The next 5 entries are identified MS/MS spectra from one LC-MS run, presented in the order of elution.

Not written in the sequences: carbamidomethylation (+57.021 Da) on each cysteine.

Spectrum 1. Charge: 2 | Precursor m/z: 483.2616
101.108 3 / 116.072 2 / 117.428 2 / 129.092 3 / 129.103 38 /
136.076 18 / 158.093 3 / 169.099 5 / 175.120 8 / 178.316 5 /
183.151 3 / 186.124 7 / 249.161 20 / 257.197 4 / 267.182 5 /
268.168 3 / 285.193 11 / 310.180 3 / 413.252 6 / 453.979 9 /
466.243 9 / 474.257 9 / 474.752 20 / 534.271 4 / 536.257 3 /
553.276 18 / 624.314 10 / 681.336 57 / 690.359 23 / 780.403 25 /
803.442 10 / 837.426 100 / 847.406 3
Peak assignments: 175.120 [y1 +R], 466.243 [y4 +GSF], 553.276 [y5 +S], 624.314 [y6 +A], 681.336 [y7 +G], 780.403 [y8 +V], 837.426 [y9 +G], 186.124 [b2 +KG], 285.193 [b3 +V], 413.252 [b5 +GA], 158.093 [y1-NH3], 169.099 [b2-NH3], 267.182 [b3-H2O], 268.168 [b3-NH3], 101.108 [a1], 257.197 [a3], 474.257 [precursor-H2O++], 474.752 [precursor-NH3++]
Likeliest peptide: KGVGASGSFR (confidence 0.99)
Precursor error: -0.4 ppm; Intensity explained: 68%; Cleavage: one end was not made by the enzyme

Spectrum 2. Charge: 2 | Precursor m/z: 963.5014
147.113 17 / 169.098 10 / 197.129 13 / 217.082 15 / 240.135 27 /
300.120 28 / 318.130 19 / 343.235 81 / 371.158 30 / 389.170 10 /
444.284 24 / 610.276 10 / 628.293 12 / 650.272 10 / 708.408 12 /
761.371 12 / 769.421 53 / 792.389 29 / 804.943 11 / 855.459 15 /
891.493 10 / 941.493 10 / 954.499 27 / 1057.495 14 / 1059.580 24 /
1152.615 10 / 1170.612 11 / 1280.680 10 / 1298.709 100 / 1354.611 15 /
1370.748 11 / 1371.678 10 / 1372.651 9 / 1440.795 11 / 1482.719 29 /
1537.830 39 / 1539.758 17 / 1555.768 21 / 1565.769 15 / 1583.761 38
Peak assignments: 147.113 [y1 +K], 343.235 [y3 +PV], 444.284 [y4 +T], 891.493 [y8], 1059.580 [y10 +PA], 1298.709 [y13 +PAA], 1440.795 [y15 +AA], 1537.830 [y16 +P], 769.421 [y16++], 804.943 [y17++ +A], 855.459 [y18++ +T], 217.082 [b2 +SE], 318.130 [b3 +T], 389.170 [b4 +A], 628.293 [b7 +PAA], 1354.611 [b15], 1482.719 [b16 +K], 1583.761 [b17 +T], 792.389 [b17++], 1280.680 [y13-H2O], 300.120 [b3-H2O], 371.158 [b4-H2O], 610.276 [b7-H2O], 1565.769 [b17-H2O], 1555.768 [a17], 954.499 [precursor-H2O++], 169.098 [internal-AP], 197.129 [internal-PV], 240.135 [internal-APA]
Likeliest peptide: SETAPAAPAAPAPAEKTPVK + a sodium ion in place of a proton (+21.982 Da) (site open) (confidence 0.90)

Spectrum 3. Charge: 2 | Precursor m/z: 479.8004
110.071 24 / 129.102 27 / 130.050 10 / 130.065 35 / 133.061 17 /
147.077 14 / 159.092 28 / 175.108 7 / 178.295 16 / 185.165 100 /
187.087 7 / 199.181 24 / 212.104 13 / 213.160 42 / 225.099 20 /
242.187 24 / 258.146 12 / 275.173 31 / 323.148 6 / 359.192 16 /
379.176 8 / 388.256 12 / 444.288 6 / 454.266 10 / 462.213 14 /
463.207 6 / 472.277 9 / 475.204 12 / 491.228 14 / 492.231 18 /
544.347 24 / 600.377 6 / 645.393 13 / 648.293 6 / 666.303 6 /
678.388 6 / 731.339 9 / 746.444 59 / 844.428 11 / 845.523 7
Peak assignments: 147.077 [y1 +Q], 275.173 [y2 +K], 388.256 [y3 +L], 544.347 [y5 +GV], 645.393 [y6 +T], 746.444 [y7 +T], 213.160 [b2 +LV], 472.277 [b5 +TTG], 130.050 [y1-NH3], 258.146 [y2-NH3], 454.266 [b5-H2O], 185.165 [a2], 242.187 [internal-LK], 359.192 [internal-VTTG]
Likeliest peptide: LVTTGVLKQ (confidence 0.99)
Precursor error: +0.4 ppm; Intensity explained: 52%; Cleavage: one end was not made by the enzyme

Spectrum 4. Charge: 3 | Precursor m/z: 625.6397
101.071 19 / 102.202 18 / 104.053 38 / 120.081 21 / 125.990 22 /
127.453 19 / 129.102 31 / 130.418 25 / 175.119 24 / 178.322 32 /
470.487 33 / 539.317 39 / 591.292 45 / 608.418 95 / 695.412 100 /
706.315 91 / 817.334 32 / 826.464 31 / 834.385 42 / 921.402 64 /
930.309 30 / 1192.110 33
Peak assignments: 175.119 [y1 +R], 591.292 [y6], 706.315 [y7 +N[+0.9840]], 834.385 [y8 +Q], 921.402 [y9 +S], 539.317 [b5], 695.412 [b7 +GV], 826.464 [b8 +M], 817.334 [y8-NH3], 101.071 [immonium Q], 104.053 [immonium M]
Likeliest peptide: TPQVIGVMQSQN[+0.9840]SSAGNR (confidence 0.85)
Precursor error: +1.1 ppm; Intensity explained: 59%

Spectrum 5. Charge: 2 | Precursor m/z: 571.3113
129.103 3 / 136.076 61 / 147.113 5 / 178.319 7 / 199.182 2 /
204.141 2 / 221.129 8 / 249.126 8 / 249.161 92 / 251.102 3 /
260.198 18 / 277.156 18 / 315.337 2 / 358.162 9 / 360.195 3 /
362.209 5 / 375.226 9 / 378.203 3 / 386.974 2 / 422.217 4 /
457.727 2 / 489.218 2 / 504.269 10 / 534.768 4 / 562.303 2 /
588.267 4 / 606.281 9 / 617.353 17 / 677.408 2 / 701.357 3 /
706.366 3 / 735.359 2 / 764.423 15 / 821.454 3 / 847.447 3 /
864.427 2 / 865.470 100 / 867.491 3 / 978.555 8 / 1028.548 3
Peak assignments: 147.113 [y1 +K], 260.198 [y2 +L], 375.226 [y3 +D], 504.269 [y4 +E], 617.353 [y5 +L], 764.423 [y6 +F], 865.470 [y7 +T], 978.555 [y8 +I], 277.156 [b2 +YI], 378.203 [b3 +T], 129.103 [y1-H2O], 360.195 [b3-H2O], 249.161 [a2], 562.303 [precursor-H2O++], 221.129 [internal-TF-CO], 249.126 [internal-TF], 358.162 [internal-LED], 362.209 [internal-ITF], 136.076 [immonium Y]
Likeliest peptide: YITFLEDLK (confidence 0.99)
Precursor error: +1.2 ppm; Intensity explained: 85%; Cleavage: one end was not made by the enzyme

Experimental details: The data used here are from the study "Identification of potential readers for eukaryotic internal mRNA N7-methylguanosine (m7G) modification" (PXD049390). Sample organism: Homo sapiens. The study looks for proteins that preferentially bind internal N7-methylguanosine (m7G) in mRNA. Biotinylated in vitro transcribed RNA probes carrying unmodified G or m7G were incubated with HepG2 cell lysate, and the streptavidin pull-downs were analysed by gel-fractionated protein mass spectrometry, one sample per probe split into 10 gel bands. Sample details: strain: HepG2; material: cell lysate; extract: biotinylated RNA probe streptavidin pull-down; fraction: gel band 07. The proteins were cleaved with trypsin. The data come from Orbitrap Fusion Lumos.